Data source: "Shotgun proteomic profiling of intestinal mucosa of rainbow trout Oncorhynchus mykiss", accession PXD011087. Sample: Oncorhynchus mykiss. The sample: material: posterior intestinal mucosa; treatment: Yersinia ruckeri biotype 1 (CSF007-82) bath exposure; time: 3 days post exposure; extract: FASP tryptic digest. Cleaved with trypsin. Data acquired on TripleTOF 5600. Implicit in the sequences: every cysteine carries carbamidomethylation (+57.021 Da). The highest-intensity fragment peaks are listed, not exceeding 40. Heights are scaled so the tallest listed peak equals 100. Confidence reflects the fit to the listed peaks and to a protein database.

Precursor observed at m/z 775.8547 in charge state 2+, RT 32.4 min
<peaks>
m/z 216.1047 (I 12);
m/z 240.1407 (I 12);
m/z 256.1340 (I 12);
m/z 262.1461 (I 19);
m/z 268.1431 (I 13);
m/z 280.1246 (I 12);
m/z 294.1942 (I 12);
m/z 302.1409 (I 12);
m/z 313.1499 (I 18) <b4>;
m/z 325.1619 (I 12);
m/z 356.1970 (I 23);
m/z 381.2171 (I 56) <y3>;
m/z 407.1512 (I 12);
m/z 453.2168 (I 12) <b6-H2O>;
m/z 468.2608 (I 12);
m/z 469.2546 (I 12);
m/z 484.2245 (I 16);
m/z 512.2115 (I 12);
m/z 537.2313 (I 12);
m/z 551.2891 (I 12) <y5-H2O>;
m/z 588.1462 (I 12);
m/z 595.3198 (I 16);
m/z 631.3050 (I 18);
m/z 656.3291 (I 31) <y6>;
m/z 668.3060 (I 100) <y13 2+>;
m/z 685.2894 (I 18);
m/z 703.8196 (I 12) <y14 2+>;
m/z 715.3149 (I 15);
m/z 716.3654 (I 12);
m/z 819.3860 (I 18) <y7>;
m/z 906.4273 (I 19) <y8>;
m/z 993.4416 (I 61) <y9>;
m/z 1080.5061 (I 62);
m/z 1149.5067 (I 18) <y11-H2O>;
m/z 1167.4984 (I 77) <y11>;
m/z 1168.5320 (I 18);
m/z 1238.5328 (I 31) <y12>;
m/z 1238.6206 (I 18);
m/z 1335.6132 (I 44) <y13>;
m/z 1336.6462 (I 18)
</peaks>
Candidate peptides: {"SGAPASSSSYSTSSFK": "99%"}
Mods: none; Calculated monoisotopic mass: 1549.6896 Da; Error: +3.4 ppm; Intensity explained: 54%; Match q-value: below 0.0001; From protein: IF rod domain-containing protein (A0A8C7QN49); Position in protein: 149-164; Protein's organism: Oncorhynchus mykiss; Measured neutral mass: 1549.695 Da